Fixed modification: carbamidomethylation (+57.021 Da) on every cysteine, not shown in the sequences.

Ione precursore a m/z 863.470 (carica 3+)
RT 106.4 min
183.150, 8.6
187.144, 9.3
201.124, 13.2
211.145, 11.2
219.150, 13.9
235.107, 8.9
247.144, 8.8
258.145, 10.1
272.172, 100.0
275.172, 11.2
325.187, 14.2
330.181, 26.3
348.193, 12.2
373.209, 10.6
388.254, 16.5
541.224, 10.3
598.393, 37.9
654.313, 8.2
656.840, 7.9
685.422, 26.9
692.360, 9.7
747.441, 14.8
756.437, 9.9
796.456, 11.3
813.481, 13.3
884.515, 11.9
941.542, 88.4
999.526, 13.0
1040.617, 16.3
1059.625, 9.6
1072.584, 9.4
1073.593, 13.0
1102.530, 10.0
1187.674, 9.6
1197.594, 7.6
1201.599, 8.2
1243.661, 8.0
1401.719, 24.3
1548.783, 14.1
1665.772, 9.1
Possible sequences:
1. VTFVSPRPDPFSAFVGAQSPILQK 99%
Elemental formula: C121H186N30O33
Calculated monoisotopic mass: 2587.3799 Da
Cleavages seen: 12 of 23
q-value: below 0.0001
Observed mass: 2587.388 Da
Order taken from the database: V1-T2, V4-D9, P10-F11, S12-A13, G16-A17, P20-I21, Q23-K24
Fragment annotation:
- y9+, 941.54
- y5+, 598.39
- y6+, 685.42
- b3-H2O+, 330.18
- b13+, 1401.72
- y3+, 388.25
- y10+, 1040.62
- b14+, 1548.78
- internal-FV-CO, 219.15
- y7+, 813.48
- b2+, 201.12
- b9+, 999.53
- b3+, 348.19
- y7-NH3+, 796.46
- y2+, 275.17
- internal-PI, 211.15
- y2-NH3+, 258.15
- b13-H2O++, 692.36
- y11+, 1187.67
- internal-FS, 235.11
- internal-FV, 247.14
- internal-PI-CO, 183.15
- b11+, 1243.66
- b12-H2O++, 656.84

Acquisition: The specimen is from Paracoccus denitrificans PD1222. Sample conditions: strain: PD1222; material: cells; time: mid-exponential phase; extract: SDS lysate, tryptic peptides (SP3). The proteins underwent trypsin digestion. What were the spectra measured on? Q Exactive.